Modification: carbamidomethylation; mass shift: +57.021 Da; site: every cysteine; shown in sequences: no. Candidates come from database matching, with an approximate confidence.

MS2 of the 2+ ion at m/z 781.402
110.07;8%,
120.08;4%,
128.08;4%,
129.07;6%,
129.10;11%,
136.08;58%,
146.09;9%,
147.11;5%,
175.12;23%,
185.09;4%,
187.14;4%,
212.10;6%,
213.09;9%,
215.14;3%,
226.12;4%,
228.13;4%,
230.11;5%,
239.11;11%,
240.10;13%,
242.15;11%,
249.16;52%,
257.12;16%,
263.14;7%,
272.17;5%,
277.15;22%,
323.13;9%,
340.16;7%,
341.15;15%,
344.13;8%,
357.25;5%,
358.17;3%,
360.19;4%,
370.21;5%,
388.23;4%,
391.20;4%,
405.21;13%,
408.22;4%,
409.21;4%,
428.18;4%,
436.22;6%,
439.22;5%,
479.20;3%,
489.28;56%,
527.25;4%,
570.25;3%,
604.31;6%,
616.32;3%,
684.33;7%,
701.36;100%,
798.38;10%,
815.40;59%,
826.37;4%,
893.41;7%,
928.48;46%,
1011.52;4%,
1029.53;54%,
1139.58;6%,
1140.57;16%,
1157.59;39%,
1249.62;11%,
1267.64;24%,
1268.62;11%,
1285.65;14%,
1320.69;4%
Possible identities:
1) YLQQTLNPDTNVR (confidence 0.99)
Modifications: none
Cleavages seen: 10 of 12
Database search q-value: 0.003
Neutral mass: 1560.789 Da
Peak labels:
110.07;8% <?>,
120.08;4% <?>,
128.08;4% <?>,
129.07;6% <?>,
129.10;11% <?>,
136.08;58% <imm(Y)>,
146.09;9% <?>,
147.11;5% <?>,
175.12;23% <y1>,
185.09;4% <int. PD-CO>,
187.14;4% <int. TL-CO>,
212.10;6% <int. NP>,
213.09;9% <int. PD>,
215.14;3% <int. TL>,
226.12;4% <?>,
228.13;4% <int. LN>,
230.11;5% <int. QT>,
239.11;11% <?>,
240.10;13% <?>,
242.15;11% <int. LQ>,
249.16;52% <a2>,
257.12;16% <int. QQ>,
263.14;7% <?>,
272.17;5% <?>,
277.15;22% <b2>,
323.13;9% <?>,
340.16;7% <?>,
341.15;15% <?>,
344.13;8% <?>,
357.25;5% <?>,
358.17;3% <int. QQT>,
360.19;4% <?>,
370.21;5% <int. LQQ>,
388.23;4% <y3>,
391.20;4% <?>,
405.21;13% <b3>,
408.22;4% <?>,
409.21;4% <?>,
428.18;4% <int. NPDT>,
436.22;6% <?>,
439.22;5% <?>,
479.20;3% <?>,
489.28;56% <y4>,
527.25;4% <int. PDTNV>,
570.25;3% <?>,
604.31;6% <y5>,
616.32;3% <b5-H2O>,
684.33;7% <y6-NH3>,
701.36;100% <y6>,
798.38;10% <y7-NH3>,
815.40;59% <y7>,
826.37;4% <?>,
893.41;7% <?>,
928.48;46% <y8>,
1011.52;4% <y9-H2O>,
1029.53;54% <y9>,
1139.58;6% <y10-H2O>,
1140.57;16% <y10-NH3>,
1157.59;39% <y10>,
1249.62;11% <?>,
1267.64;24% <y11-H2O>,
1268.62;11% <y11-NH3>,
1285.65;14% <y11>,
1320.69;4% <?>

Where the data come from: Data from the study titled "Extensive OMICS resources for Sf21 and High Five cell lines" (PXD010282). The study covers Spodoptera frugiperda and Trichoplusia ni. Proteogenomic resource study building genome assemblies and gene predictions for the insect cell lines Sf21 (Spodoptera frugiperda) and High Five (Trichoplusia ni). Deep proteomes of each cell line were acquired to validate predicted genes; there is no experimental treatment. Recorded for this sample: strain: Sf21; material: cells; extract: tryptic peptides, high pH reversed-phase prefractionated; method: MaxQuant Andromeda peak list, HCD FTMS. Protease for the digest: trypsin. Peaks come from MaxQuant's processed lists, in which most multiply charged fragments are given as 1+.